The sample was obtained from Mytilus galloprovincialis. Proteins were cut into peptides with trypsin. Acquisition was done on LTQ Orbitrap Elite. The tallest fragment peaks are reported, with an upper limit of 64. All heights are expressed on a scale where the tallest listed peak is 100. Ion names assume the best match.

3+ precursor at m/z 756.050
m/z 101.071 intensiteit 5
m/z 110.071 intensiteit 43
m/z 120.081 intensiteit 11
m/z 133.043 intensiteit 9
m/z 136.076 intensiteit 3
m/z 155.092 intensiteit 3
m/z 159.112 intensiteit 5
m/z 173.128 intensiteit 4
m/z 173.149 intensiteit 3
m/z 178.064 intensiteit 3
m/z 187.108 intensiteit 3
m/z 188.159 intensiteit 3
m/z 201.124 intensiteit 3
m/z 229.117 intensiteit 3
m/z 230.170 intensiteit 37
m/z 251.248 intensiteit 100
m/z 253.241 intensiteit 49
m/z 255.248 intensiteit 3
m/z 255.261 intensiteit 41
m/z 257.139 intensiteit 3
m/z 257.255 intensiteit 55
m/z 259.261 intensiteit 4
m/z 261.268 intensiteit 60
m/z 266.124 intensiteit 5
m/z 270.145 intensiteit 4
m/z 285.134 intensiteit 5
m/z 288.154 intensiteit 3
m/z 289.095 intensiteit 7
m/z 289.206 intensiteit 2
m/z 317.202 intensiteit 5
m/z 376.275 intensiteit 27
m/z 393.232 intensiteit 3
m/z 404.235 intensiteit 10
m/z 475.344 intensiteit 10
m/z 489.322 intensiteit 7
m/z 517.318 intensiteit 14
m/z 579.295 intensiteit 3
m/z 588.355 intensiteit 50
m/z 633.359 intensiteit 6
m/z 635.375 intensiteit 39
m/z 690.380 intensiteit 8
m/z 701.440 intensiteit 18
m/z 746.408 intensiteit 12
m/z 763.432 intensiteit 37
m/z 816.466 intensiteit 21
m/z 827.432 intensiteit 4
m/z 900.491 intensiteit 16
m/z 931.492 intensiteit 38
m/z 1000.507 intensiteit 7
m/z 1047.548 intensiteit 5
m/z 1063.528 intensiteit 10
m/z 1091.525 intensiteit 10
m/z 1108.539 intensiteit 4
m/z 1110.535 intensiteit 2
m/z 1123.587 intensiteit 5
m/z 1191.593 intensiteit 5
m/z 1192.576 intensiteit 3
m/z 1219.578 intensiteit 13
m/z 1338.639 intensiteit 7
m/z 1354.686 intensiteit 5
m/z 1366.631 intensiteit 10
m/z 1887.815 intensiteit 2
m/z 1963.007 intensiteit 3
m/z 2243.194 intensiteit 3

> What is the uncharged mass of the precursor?
The m/z less the proton mass (1.00728), all multiplied by 3, is 2265.128 Da.

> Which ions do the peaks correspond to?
[(101.071, "Q immonium"), (110.071, "H immonium"), (120.081, "F immonium"), (133.043, "C(cam) immonium"), (173.128, "int SI-CO"), (201.124, "int SI"), (229.117, "int ID"), (230.170, "tag ion"), (257.139, "int FH-CO"), (266.124, "int HQ"), (285.134, "int FH"), (289.095, "int C(+57.02)Q"), (289.206, "a1"), (317.202, "b1"), (376.275, "y1"), (404.235, "b2"), (475.344, "y2"), (489.322, "a3"), (517.318, "b3"), (588.355, "b4"), (635.375, "y3"), (701.440, "b5"), (746.408, "y4-NH3"), (763.432, "y4"), (816.466, "b6"), (900.491, "y5"), (931.492, "b7"), (1063.528, "a8"), (1091.525, "b8"), (1191.593, "a9"), (1219.578, "b9")]

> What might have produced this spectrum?
1) (+229.16)-SSIAIDDC(+57.02)QFHQC(+57.02)VK(+229.16) - firm

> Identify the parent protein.
AP-2 complex subunit mu-1 (MGAL_10B056133, A0A8B6FEC1), residues 242 to 256.

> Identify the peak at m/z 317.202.
The peak at m/z 317.202 comes from b1, that is, the first residue (S), charge 1+.